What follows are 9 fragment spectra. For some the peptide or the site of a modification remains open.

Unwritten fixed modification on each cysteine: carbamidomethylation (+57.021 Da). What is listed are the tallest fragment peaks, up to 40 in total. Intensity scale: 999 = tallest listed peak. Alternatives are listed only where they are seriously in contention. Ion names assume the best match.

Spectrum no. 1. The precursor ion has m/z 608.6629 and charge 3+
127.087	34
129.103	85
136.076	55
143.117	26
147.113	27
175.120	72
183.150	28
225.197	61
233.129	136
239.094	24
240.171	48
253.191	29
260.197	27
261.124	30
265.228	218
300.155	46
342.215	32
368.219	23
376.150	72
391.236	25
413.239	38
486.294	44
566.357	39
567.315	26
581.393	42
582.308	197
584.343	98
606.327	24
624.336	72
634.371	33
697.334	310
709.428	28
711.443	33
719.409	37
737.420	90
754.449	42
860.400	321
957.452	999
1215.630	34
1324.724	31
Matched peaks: 175.120 [y1 +R], 582.308 [y4 +MLY], 697.334 [y5 +D], 860.400 [y6 +Y], 957.452 [y7 +P], 342.215 [b3 +K[+43.0058]IG], 584.343 [b5 +LE], 754.449 [b7 +LG], 567.315 [b5-NH3], 737.420 [b7-NH3], 233.129 [internal PY-CO], 261.124 [internal PY], 300.155 [internal GLE], 376.150 [internal PYD], 413.239 [internal IGLE], 136.076 [immonium Y]
Proposed peptide: K[+43.0058]IGLELGLPYDMLYR
Confidence: 65%
Alternative assignments: [+43.0058]-KIGLELGLPYDMLYR (20%)
Too few site-determining ions to place the modification firmly.

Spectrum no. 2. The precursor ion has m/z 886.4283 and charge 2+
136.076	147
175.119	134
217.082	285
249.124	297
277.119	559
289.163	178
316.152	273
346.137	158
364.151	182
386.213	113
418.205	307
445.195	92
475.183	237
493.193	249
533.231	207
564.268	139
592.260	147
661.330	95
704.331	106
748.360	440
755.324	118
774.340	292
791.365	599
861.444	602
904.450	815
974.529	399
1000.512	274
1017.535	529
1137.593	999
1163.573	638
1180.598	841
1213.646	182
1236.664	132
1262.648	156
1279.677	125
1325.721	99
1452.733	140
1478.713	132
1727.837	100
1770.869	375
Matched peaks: 175.119 [y1 +R], 289.163 [y3 +GG], 418.205 [y4 +E], 533.231 [y5 +D], 704.331 [y6 +K[+43.0058]], 791.365 [y7 +S], 904.450 [y8 +L], 1017.535 [y9 +I], 1180.598 [y10 +Y], 1279.677 [y11 +V], 277.119 [b2 +FE], 364.151 [b3 +S], 493.193 [b4 +E], 592.260 [b5 +V], 755.324 [b6 +Y], 774.340 [y7-NH3], 1000.512 [y9-NH3], 1163.573 [y10-NH3], 1262.648 [y11-NH3], 1478.713 [y13-NH3], 346.137 [b3-H2O], 475.183 [b4-H2O], 249.124 [a2], 564.268 [a5], 217.082 [internal ES], 316.152 [internal SEV], 445.195 [internal ESEV], 136.076 [immonium Y]
Proposed peptide: FESEVYILSK[+43.0058]DEGGR
Confidence: 85%

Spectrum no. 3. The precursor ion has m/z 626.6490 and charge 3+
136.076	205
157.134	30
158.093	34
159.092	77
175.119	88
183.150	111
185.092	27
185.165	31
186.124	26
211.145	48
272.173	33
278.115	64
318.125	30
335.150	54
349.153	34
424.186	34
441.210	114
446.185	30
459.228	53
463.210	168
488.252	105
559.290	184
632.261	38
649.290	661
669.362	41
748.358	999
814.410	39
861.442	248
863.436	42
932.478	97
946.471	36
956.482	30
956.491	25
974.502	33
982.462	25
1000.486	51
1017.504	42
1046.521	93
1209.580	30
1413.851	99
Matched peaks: 175.119 [y1 +R], 335.150 [y2 +C], 463.210 [y3 +Q], 649.290 [y4 +W], 748.358 [y5 +V], 861.442 [y6 +I], 932.478 [y7 +A], 1046.521 [y8 +N], 1209.580 [y9 +Y], 669.362 [b6], 946.471 [b8 +YN], 1017.504 [b9 +A], 158.093 [y1-NH3], 318.125 [y2-NH3], 446.185 [y3-NH3], 632.261 [y4-NH3], 441.210 [b4-H2O], 814.410 [b7-H2O], 183.150 [internal PI-CO], 211.145 [internal PI], 278.115 [internal YN], 349.153 [internal YNA], 488.252 [internal PIYN], 559.290 [internal PIYNA], 136.076 [immonium Y], 159.092 [immonium W]
Proposed peptide: ETGK[+43.0058]PIYNAIVWQCR
Confidence: 80%
Alternative assignments: [+43.0058]-ETGKPIYNAIVWQCR (10%)
Too few site-determining ions to place the modification firmly.

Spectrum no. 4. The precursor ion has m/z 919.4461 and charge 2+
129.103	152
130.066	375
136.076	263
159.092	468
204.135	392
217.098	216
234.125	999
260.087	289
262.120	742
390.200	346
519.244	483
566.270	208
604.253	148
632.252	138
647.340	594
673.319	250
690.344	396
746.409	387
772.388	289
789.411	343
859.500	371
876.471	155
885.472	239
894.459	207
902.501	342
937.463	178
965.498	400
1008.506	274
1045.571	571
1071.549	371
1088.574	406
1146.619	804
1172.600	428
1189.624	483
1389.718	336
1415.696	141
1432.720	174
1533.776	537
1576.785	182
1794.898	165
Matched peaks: 204.135 [y2 +GK], 390.200 [y4 +AD], 519.244 [y5 +E], 690.344 [y6 +K[+43.0058]], 789.411 [y7 +V], 902.501 [y8 +L], 1088.574 [y9 +W], 1189.624 [y10 +T], 1432.720 [y12 +GW], 1576.785 [y14 +GS], 262.120 [b2 +NF], 129.103 [y1-H2O], 673.319 [y6-NH3], 772.388 [y7-NH3], 885.472 [y8-NH3], 1071.549 [y9-NH3], 1172.600 [y10-NH3], 1415.696 [y12-NH3], 632.252 [b6-NH3], 234.125 [a2], 159.092 [immonium W]
Proposed peptide: NFGSGWTWLVK[+43.0058]EADGK
Confidence: 90%

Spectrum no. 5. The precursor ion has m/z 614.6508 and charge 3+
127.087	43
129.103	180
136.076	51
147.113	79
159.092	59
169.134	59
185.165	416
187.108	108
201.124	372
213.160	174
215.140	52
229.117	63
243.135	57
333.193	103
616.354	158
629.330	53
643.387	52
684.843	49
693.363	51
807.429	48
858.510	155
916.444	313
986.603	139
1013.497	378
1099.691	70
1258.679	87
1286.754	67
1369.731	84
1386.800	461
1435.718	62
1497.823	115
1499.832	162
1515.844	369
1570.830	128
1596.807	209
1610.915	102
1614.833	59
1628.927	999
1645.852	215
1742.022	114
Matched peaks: 147.113 [y1 +K], 333.193 [y2 +W], 916.444 [y7], 629.330 [y11^2], 693.363 [y12^2 +Q], 229.117 [b2 +DL], 129.103 [y1-H2O], 684.843 [y12-NH3^2], 1596.807 [y14-NH3], 201.124 [a2], 159.092 [immonium W]
Proposed peptide: DLGK[+43.0058]QGGVKPEEVEWK
Confidence: 40%

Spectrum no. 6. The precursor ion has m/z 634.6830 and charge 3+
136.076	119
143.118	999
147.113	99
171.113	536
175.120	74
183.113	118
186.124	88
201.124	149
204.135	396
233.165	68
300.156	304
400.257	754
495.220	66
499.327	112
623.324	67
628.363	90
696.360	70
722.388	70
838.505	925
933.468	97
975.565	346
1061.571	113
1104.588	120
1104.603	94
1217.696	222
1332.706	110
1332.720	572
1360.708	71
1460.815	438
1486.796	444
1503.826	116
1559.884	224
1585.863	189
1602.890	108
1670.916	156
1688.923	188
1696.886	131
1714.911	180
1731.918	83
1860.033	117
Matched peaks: 147.113 [y1 +K], 204.135 [y2 +G], 400.257 [y4 +PV], 499.327 [y5 +V], 628.363 [y6 +E], 838.505 [y8 +PI], 975.565 [y9 +H], 1104.603 [y10 +E], 1217.696 [y11 +L], 1332.720 [y12 +D], 1503.826 [y13 +K[+43.0058]], 1602.890 [y14 +V], 1731.918 [y15 +E], 171.113 [b2 +GL], 300.156 [b3 +E], 186.124 [y2-H2O], 1486.796 [y13-NH3], 1585.863 [y14-NH3], 1714.911 [y15-NH3], 143.118 [a2], 495.220 [internal DLEH]
Proposed peptide: GLEVK[+43.0058]DLEHPIEVPVGK
Confidence: 90%

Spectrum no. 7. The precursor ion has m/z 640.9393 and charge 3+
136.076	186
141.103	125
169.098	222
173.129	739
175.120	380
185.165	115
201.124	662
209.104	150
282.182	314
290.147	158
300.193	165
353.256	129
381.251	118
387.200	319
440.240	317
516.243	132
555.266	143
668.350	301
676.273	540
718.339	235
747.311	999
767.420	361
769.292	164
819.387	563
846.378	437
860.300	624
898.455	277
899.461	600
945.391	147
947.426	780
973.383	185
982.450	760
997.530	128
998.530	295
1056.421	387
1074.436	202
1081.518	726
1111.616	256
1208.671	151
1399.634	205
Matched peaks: 175.120 [y1 +R], 290.147 [y2 +D], 387.200 [y3 +P], 516.243 [y4 +E], 676.273 [y5 +C], 747.311 [y6 +A], 846.378 [y7 +V], 947.426 [y8 +T], 209.104 [b2 +AH], 860.300 [b8], 973.383 [b9 +I], 1074.436 [b10 +T], 1056.421 [b10-H2O], 945.391 [a9]
Proposed peptide: AHFGDDCGITVACEPDR via the M+1 peak
Confidence: 99%

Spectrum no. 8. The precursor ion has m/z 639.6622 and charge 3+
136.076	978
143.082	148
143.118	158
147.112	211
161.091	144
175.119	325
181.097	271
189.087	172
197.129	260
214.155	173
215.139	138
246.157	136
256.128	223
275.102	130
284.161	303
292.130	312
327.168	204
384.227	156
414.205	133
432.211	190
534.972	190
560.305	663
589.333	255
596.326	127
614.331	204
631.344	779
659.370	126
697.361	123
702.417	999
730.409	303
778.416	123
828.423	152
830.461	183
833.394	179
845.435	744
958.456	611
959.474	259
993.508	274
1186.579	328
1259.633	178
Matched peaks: 147.112 [y1 +K], 560.305 [y5], 631.344 [y6 +A], 730.409 [y7 +V], 845.435 [y8 +D], 414.205 [b3 +RQE], 614.331 [b5 +VT], 958.456 [b9], 1186.579 [b11 +LD], 828.423 [y8-NH3], 596.326 [b5-H2O], 697.361 [b6-H2O], 959.474 [b9 M+1]
Proposed peptide: RQEVTTEGGLDVAGQLDK via the M+1 peak
Confidence: 99%

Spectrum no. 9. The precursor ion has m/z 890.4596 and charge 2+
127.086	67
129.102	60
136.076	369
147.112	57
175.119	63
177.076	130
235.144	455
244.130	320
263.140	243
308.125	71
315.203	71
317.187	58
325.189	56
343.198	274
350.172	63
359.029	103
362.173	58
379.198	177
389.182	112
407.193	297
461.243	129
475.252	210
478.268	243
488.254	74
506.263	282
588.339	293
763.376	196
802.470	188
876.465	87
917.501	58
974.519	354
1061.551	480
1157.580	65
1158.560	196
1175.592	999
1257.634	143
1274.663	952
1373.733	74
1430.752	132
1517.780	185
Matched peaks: 147.112 [y1 +K], 475.252 [y4 +NS[+27.9949]V], 588.339 [y5 +L], 802.470 [y7 +TI], 917.501 [y8 +D], 974.519 [y9 +G], 1061.551 [y10 +S], 1175.592 [y11 +N], 1274.663 [y12 +V], 1373.733 [y13 +V], 1430.752 [y14 +G], 1517.780 [y15 +S], 263.140 [b2 +VY], 350.172 [b3 +S], 407.193 [b4 +G], 506.263 [b5 +V], 129.102 [y1-H2O], 343.198 [y3-H2O], 1157.580 [y11-H2O], 1158.560 [y11-NH3], 1257.634 [y12-NH3], 389.182 [b4-H2O], 488.254 [b5-H2O], 235.144 [a2], 379.198 [a4], 478.268 [a5], 244.130 [internal SGV], 308.125 [internal YSG], 136.076 [immonium Y]
Proposed peptide: VYSGVVNSGDTILNS[+27.9949]VK
Confidence: 85%

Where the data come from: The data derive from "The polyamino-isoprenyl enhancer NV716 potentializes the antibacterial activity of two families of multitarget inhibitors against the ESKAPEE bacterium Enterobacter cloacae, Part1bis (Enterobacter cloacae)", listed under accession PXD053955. The sample was taken from Enterobacter cloacae. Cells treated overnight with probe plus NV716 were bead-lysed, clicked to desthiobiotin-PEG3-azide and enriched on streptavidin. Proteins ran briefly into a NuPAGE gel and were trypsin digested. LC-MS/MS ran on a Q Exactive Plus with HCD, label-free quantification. Proteolysis was carried out with trypsin. MS used: Q Exactive Plus. Fragment m/z values are singly charged equivalents where a charge could be assigned, and as recorded otherwise.